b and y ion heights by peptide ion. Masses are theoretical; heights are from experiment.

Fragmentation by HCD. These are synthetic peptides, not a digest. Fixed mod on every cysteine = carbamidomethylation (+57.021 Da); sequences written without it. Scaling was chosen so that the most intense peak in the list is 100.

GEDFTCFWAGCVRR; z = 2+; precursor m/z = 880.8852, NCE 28
175.119 10 (y1)
302.098 6 (b3)
526.266 2 (y8++)
550.214 2 (b5)
606.282 4 (y9++)
647.341 3 (y5)
656.806 5 (y10++)
710.245 2 (b6)
718.378 2 (y6)
730.340 100 (y11++)
787.853 24 (y12++)
904.457 2 (y7)
1586.651 6 (b13)

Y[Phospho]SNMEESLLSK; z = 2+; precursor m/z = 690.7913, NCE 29
147.113 26 (y1)
234.145 60 (y2)
331.069 58 (b2)
347.229 42 (y3)
445.112 33 (b3)
460.313 5 (y4)
547.345 38 (y5)
576.152 30 (b4)
676.388 61 (y6)
805.430 100 (y7)
936.471 70 (y8)
1050.514 48 (y9)
1137.546 20 (y10)

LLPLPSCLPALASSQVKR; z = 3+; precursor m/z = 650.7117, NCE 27
175.119 1 (y1)
227.175 9 (b2)
324.228 3 (b3)
437.312 1 (b4)
528.812 3 (y10++)
665.369 2 (y12++)
704.405 2 (y6)
708.885 5 (y13++)
757.411 100 (y14++)
775.442 2 (y7)
813.953 4 (y15++)
862.480 35 (y16++)
1056.616 8 (y10)

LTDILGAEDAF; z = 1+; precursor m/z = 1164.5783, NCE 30
166.086 5 (y1)
215.139 10 (b2)
237.123 6 (y2)
330.166 100 (b3)
352.150 3 (y3)
443.250 72 (b4)
481.193 3 (y4)
552.230 3 (y5)
556.334 13 (b5)
609.251 3 (y6)
613.356 6 (b6)
684.393 11 (b7)
722.336 10 (y7)
813.435 5 (b8)
928.462 5 (b9)
999.499 2 (b10)

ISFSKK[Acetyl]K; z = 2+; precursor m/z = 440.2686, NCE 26
147.113 6 (y1)
201.123 29 (b2)
317.218 16 (y2)
340.211 46 (y5++)
383.727 100 (y6++)
445.313 9 (y3)
532.345 34 (y4)
679.414 64 (y5)
733.424 2 (b6)
766.446 97 (y6)